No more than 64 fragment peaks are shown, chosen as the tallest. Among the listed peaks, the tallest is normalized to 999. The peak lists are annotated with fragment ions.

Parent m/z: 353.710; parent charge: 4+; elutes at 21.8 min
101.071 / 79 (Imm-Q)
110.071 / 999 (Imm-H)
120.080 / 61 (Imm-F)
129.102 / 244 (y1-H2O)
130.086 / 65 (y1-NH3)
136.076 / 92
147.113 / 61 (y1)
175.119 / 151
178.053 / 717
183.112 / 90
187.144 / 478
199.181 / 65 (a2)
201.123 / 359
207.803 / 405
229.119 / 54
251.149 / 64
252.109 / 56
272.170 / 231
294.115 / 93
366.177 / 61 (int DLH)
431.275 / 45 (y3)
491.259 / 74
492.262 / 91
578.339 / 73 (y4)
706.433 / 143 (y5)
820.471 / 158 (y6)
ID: LLDLHNKFRQK
Certainty: low, 50%
Not ruled out: ILDIHNKFRQK - low, 50%

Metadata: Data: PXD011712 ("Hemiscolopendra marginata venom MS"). Organism of origin: Hemiscolopendra marginata. Whole venom (5 ug) trypsin-digested (ProteoExtract kit), spiked with three E. coli standard proteins; nanoLC (Acclaim PepMap C18, 60 min gradient) on Q Exactive HF, data-dependent top-20 HCD, label-free. Recorded for this sample: material: whole venom; treatment: spiked with E. coli protein standards. Proteins were digested with trypsin.